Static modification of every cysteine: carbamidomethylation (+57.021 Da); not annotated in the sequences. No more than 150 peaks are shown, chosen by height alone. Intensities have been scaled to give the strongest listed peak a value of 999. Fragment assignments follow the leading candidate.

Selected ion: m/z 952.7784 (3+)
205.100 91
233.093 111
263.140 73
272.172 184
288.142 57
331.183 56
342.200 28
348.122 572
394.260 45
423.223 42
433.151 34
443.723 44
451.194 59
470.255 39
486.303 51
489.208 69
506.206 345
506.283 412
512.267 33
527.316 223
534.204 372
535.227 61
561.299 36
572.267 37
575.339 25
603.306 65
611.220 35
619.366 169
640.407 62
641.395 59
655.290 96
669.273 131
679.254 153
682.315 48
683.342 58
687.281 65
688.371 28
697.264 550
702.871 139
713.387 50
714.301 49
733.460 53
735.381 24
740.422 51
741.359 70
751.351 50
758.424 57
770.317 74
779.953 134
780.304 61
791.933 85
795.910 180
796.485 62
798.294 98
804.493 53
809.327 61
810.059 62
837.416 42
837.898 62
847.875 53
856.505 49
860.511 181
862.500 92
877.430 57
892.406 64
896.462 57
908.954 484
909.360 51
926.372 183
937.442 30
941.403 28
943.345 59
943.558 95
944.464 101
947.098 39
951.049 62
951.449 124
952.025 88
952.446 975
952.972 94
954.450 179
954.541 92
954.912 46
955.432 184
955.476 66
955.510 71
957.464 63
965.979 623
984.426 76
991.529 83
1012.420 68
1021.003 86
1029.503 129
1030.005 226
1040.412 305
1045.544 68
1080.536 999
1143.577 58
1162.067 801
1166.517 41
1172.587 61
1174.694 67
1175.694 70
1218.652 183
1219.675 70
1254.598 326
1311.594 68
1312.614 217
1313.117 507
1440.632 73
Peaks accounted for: 272.172: y2 +PR, 506.283: y4 +PH, 619.366: y5 +L, 860.511: y8 +GAL, 1218.652: y12, 702.871: y13^2 +W, 795.910: y14^2 +W, 908.954: y16^2 +PE, 965.979: y17^2 +N, 1030.005: y18^2 +Q, 1080.536: y19^2 +T, 1162.067: y20^2 +Y, 1312.614: y22^2 +DW, 233.093: b2 +TM, 348.122: b3 +D, 534.204: b4 +W, 697.264: b5 +Y, 926.372: b7 +TQ, 1040.412: b8 +N, 957.464: y17-NH3^2, 1021.003: y18-H2O^2, 679.254: b5-H2O, 780.304: b6-H2O, 205.100: a2, 506.206: a4, 669.273: a5, 1012.420: a8, 947.098: parent-NH3^3, 433.151: int MDW, 451.194: int WYT, 1313.117: y22^2 iso1
Putative peptide: TMDWYTQNPEWWGDVSGALLPHPR [almost certain, 99%]
Modified residues: none; Molecular formula: C131H182N34O37S; Calculated monoisotopic mass: 2855.3126 Da; Mass error: +0.3 ppm; Intensity explained: 57%; Cleavages seen: 14 of 23; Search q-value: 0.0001; Neutral mass: 2855.313 Da

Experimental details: The sample under study is from Arabidopsis thaliana. Experimental condition: extract: IgG bead affinity purification, in-gel tryptic digest. The digestion used trypsin. Data acquired on maXis.